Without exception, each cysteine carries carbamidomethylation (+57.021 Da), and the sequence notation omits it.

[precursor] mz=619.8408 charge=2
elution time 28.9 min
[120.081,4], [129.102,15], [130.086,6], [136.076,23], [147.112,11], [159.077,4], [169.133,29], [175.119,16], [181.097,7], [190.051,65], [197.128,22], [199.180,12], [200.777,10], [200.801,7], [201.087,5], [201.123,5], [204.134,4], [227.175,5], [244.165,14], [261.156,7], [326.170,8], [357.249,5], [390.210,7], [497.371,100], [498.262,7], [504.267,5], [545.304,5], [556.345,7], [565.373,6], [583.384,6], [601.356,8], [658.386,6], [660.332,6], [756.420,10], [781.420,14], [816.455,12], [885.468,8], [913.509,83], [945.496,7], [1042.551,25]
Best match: PVEPGTLEQLR
Estimated confidence: 99%
Formula: C54H91N15O18; Calculated mass: 1237.6667 Da; Precursor error: +0.3 ppm; Explained intensity: 34%; Cleavages seen: 6 of 10; Observed mass: 1237.667 Da; Stretches of unproven order: P1-V2, G5-T6, E8-L10
Peak assignments: 175.119 [y1] | 545.304 [y4] | 658.386 [y5] | 816.455 [y7] | 913.509 [y8] | 1042.551 [y9] | 197.128 [b2] | 326.170 [b3] | 169.133 [a2]

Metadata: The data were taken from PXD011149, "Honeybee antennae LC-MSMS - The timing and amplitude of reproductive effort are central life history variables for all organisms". The origin of the sample is Apis mellifera. Proteins were cut into peptides with trypsin. The data come from Q Exactive.